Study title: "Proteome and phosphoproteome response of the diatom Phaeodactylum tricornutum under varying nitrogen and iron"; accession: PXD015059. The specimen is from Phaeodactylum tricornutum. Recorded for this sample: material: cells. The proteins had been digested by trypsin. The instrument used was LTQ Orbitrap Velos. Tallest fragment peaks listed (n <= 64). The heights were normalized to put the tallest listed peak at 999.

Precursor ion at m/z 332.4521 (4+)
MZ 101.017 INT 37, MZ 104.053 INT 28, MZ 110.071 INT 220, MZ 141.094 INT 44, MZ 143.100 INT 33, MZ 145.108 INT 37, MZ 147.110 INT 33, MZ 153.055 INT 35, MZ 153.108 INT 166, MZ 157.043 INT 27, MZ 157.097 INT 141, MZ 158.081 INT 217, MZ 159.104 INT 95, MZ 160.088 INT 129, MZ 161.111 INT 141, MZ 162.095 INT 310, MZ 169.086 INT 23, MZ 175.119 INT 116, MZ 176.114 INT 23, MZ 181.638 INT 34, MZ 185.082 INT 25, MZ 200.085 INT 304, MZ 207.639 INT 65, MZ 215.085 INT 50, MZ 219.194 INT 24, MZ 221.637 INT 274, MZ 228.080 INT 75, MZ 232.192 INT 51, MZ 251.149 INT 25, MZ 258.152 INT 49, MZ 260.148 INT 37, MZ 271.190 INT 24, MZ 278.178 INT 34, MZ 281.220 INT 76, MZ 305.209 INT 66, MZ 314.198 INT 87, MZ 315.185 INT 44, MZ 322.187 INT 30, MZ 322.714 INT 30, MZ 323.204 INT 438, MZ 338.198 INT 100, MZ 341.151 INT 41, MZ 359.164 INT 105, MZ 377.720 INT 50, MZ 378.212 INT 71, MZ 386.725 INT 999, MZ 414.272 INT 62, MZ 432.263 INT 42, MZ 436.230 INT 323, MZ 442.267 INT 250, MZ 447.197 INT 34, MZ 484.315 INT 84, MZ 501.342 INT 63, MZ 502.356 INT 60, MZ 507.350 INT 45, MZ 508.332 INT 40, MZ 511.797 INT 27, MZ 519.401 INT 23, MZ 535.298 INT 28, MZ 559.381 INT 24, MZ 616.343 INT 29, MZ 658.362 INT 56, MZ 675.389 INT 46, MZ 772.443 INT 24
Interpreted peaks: y1 +R = 175.119, y6 = 675.389, y6^2 = 338.198, y7 +P = 772.443, y7^2 = 386.725, y7^3 = 258.152, b1 +[iTRAQ8plex]-H = 442.267, b1^2 = 221.637, b2^2 +L = 278.178, y6-NH3 = 658.362, y7-H2O^2 = 377.720, y7-NH3^2 = 378.212, a1 = 414.272, imm(H) = 110.071
Best candidate: [iTRAQ8plex]-HLPSGSIRR - medium